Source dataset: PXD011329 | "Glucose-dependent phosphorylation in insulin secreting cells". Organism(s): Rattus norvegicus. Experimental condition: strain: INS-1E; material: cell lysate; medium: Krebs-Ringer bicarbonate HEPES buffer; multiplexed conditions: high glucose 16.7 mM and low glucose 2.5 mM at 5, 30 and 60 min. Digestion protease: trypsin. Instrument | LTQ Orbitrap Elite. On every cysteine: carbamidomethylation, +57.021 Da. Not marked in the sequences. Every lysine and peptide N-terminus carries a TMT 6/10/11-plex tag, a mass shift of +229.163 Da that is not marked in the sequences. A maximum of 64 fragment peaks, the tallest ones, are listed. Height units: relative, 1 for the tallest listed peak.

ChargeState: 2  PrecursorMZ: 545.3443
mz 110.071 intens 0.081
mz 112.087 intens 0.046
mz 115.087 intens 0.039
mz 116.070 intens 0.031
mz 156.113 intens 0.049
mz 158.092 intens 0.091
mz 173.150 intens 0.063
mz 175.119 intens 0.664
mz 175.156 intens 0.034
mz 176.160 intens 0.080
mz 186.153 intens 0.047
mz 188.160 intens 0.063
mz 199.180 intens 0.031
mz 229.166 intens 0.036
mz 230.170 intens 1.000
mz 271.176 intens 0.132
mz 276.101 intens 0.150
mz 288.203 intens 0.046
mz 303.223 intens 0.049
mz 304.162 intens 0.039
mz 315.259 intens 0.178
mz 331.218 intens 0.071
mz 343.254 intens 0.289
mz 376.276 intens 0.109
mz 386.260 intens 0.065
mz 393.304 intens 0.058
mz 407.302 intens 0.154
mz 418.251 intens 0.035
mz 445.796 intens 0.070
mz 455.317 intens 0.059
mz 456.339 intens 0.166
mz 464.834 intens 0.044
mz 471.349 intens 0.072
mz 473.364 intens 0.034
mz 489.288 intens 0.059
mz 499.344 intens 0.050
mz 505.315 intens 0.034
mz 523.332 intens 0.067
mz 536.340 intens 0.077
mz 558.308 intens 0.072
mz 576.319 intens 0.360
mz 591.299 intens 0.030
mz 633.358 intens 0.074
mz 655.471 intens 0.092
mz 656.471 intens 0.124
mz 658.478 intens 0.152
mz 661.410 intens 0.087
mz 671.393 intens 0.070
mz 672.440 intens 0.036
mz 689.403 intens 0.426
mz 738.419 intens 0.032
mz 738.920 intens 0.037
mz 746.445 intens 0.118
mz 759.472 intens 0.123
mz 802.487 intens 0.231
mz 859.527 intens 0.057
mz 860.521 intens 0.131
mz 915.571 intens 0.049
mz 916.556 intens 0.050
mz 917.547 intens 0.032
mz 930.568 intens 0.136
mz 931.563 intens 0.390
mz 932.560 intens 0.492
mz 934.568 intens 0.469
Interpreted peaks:
imm. R-NH3	112.087
y(1)-NH3	158.092
y(1)	175.119
whole tag	230.170
y(2)-NH3	271.176
y(2)	288.203
a(1)	303.223
b(1)	331.218
b(2)	418.251
b(3)	489.288
parent-H2O^2+	536.340
b(4)-H2O	558.308
b(4)	576.319
a(5)	661.410
b(5)-H2O	671.393
y(6)	672.440
b(5)	689.403
y(7)	759.472
b(6)	802.487
b(7)	915.571
Proposed peptide: TSASIILR - 0.99
Modified residues: only the fixed ones; Precursor error: -1.5 ppm; Share of listed intensity explained: 45%; Backbone bonds with an ion: 7 of 7; Source protein: T-complex protein 1 subunit alpha (Tcp1, P28480); Location: 371-378